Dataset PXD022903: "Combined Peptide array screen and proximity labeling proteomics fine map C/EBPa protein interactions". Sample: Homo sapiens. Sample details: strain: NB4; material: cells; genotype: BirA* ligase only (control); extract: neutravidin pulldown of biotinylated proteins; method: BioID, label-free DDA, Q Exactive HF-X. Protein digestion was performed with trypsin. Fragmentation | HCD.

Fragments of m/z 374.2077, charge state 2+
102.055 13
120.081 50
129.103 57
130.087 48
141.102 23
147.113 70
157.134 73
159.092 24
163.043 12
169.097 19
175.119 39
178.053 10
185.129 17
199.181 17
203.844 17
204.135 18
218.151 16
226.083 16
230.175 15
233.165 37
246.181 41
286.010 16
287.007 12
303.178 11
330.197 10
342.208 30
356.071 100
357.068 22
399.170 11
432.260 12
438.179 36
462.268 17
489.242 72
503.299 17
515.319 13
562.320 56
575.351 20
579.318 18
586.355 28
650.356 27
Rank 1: PAM(ox)TIAK [secure, 98%]
Chemical formula: C32H58N8O10S
Calculated monoisotopic mass: 746.3997 Da
Precursor mass error: +1.6 ppm
Share of listed intensity explained: 31%
Protein match: 60 kDa heat shock protein, mitochondrial (HSPD1, P10809)
Position in protein: 475-481
Organism: Homo sapiens
Observed mass: 746.401 Da
Cleavage: one end was not made by the enzyme
Residues whose order the peaks leave open: M3-I5
Assigned peaks: y1-H2O at 129.103, y1-NH3 at 130.087, a2 at 141.102, y1 at 147.113, b2 at 169.097, y2 at 218.151, parent-CH4SO²⁺ at 342.208, b4-H2O at 399.170, y5-CH4SO at 515.319, y5 at 579.318, y6-CH4SO at 586.355, y6 at 650.356